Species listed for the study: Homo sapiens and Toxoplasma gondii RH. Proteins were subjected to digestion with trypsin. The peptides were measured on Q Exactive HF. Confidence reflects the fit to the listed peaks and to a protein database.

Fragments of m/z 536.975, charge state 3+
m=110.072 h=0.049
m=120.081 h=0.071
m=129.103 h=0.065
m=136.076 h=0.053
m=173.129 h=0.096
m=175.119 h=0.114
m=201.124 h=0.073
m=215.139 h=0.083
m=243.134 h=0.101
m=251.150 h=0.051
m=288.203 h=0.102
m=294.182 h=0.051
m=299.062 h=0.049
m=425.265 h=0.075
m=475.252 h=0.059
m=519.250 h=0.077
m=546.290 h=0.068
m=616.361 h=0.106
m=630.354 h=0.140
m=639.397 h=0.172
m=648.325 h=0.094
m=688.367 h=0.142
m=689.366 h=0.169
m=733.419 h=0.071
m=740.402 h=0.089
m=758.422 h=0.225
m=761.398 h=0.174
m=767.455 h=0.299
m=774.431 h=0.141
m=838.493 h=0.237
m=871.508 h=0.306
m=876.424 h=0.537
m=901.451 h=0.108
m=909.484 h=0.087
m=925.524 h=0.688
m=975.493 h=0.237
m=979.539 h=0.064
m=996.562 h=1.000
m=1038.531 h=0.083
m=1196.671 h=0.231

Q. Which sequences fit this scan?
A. LEAVSIASAQTILHR - confident, 99%

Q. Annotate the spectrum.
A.
996.562	y9
925.524	y8
767.455	y6
838.493	y7
1196.671	y11
639.397	y5
175.119	y1
243.134	b2
173.129	internal SI-CO
215.139	a2
425.265	y3
201.124	internal SI
979.539	y9-NH3
251.150	internal LH
110.072	H immonium

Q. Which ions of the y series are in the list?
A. y1, y3, y5, y6, y7, y8, y9 and y11.

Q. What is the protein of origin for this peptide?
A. Cyclin, putative (BN1205_081580, V4ZEG3, Toxoplasma gondii), residues 48 to 62.